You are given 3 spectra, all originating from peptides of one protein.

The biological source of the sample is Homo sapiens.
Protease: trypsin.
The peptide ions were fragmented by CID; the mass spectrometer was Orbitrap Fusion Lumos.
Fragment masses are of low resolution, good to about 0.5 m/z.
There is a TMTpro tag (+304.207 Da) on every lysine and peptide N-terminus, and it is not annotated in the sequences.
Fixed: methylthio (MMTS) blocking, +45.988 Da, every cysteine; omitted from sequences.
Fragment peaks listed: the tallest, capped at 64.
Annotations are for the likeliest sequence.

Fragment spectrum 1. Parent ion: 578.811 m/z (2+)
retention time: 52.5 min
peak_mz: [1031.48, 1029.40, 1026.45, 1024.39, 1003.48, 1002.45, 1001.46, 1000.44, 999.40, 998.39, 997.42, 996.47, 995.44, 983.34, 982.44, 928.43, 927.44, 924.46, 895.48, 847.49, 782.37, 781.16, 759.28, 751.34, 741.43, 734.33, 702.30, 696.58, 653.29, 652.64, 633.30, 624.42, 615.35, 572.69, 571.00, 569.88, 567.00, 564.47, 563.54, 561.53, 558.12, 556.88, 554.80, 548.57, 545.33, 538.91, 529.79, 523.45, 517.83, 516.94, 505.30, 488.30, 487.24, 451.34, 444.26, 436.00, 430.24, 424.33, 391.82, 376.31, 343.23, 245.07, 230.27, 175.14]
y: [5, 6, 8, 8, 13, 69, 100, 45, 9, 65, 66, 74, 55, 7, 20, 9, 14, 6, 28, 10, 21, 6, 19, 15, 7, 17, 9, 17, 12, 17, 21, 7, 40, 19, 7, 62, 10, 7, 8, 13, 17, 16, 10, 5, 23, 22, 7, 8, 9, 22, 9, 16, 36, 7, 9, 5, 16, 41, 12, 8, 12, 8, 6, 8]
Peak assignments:
175.14 → y1
751.34 → y6
376.31 → y6(2+)
505.30 → b2
633.30 → b3
782.37 → b4
895.48 → b5
982.44 → b6
245.07 → y2-NH3
734.33 → y6-NH3
487.24 → b2-H2O
615.35 → b3-H2O
569.88 → precursor-H2O(2+)
488.30 → b2-H2O isotope
983.34 → b6 isotope
Putative peptide: TVQCLSR (prob. 0.95)

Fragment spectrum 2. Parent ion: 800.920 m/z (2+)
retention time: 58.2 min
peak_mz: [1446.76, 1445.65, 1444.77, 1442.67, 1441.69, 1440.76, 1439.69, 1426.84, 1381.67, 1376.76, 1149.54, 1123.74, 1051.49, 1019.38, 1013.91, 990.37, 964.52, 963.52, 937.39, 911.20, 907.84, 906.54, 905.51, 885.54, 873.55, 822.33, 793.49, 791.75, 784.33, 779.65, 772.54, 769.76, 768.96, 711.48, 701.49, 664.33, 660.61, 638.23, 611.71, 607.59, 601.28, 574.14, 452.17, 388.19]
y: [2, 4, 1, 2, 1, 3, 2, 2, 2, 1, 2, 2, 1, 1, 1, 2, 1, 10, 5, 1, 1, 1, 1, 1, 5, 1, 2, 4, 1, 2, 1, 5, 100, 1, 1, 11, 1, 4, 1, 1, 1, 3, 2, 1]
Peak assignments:
664.33 → y5
963.52 → y8
638.23 → b3
937.39 → b6
1051.49 → b7
1426.84 → b10
791.75 → precursor-H2O(2+)
964.52 → y8 isotope
Putative peptide: M[Oxidation]ADALDNYVIR (prob. 0.99)

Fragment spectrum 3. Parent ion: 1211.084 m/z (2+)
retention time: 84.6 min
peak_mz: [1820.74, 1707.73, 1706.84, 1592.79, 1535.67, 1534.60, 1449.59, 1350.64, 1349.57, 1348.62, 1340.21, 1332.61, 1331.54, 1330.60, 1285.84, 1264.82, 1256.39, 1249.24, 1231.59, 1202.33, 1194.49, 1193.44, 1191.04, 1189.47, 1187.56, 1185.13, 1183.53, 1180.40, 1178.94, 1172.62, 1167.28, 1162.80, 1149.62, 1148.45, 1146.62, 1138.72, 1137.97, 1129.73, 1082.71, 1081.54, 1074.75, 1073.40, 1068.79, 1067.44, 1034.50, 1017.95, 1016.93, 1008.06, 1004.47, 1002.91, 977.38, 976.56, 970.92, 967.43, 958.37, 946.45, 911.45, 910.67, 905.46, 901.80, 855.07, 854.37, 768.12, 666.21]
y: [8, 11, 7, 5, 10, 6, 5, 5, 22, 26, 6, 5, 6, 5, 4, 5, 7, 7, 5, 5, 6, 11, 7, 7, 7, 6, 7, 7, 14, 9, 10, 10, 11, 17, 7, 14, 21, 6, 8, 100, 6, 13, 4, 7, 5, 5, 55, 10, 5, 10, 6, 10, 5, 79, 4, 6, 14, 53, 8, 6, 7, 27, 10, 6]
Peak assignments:
1073.40 → y10
1172.62 → y11
905.46 → b5
976.56 → b6
1148.45 → b8
1348.62 → b10
1534.60 → b12
768.12 → b12(2+)
1706.84 → b14
910.67 → b15(2+)
967.43 → b16(2+)
958.37 → b6-H2O
1231.59 → b9-H2O
1330.60 → b10-H2O
1331.54 → b10-NH3
1016.93 → b17(2+) or y9
977.38 → b6 isotope
1149.62 → b8 isotope
1332.61 → b10-NH3 isotope
1349.57 → b10 isotope
Putative peptide: SVHCQAGDTVGEGDLLVELE (prob. 0.99)

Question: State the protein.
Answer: Propionyl-CoA carboxylase alpha chain, mitochondrial (PCCA, P05165).

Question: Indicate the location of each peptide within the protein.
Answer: MADALDNYVIR (466-476), TVQCLSR (613-619), SVHCQAGDTVGEGDLLVELE (709-728).

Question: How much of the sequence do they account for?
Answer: Of the 728 residues in the protein, the peptides cover 38, or 5%.